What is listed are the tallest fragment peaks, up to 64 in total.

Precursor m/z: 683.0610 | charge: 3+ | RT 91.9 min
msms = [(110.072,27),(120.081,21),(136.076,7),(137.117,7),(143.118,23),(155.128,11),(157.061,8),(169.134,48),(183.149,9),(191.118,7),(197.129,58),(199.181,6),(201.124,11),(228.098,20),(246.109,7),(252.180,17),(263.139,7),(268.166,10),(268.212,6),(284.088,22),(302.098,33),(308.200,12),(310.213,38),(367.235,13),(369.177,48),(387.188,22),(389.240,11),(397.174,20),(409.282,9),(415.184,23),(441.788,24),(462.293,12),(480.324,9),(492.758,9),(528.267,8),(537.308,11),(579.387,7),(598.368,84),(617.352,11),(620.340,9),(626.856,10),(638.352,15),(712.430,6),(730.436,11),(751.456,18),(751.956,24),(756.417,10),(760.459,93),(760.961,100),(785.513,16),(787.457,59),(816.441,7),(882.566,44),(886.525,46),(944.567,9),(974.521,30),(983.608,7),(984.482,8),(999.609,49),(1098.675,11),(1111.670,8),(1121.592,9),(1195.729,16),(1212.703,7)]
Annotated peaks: imm(H) (110.07); y1-18 (137.12); y1 (155.13); y2 (268.21); b3-18 (284.09); b3 (302.10); internal-IPP (308.20); a4 (387.19); b4-18 (397.17); b4 (415.18); y8^2 (441.79); y4 (462.29); b5 (528.27); y15-18^2 (751.46); y15-18^2 13C (751.96); y15^2 (760.46); y15^2 13C (760.96); y7 (785.51); y8 (882.57); y9 (983.61); y11 (1111.67)
Leading candidate: EGDIIPPLTGATPPLIGHLK(+8)
Estimated probability: 99%
Runners-up: none
Formula: C88[13C]6H155N21[15N]2O27; Error: +0.3 ppm; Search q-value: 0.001; Protein's organism: Homo sapiens; Measured neutral mass: 2046.161 Da; Stretches of unproven order: E1-D3, P6-T9, G10-A11, P14-I16, G17-H18

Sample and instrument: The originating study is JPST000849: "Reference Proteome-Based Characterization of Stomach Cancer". Sample from Homo sapiens. Sample conditions: strain: SNU-1; material: cells; health: stomach cancer; fraction: fraction 7. Proteins were proteolysed with trypsin. The instrument was Q Exactive, and the fragmentation method was HCD.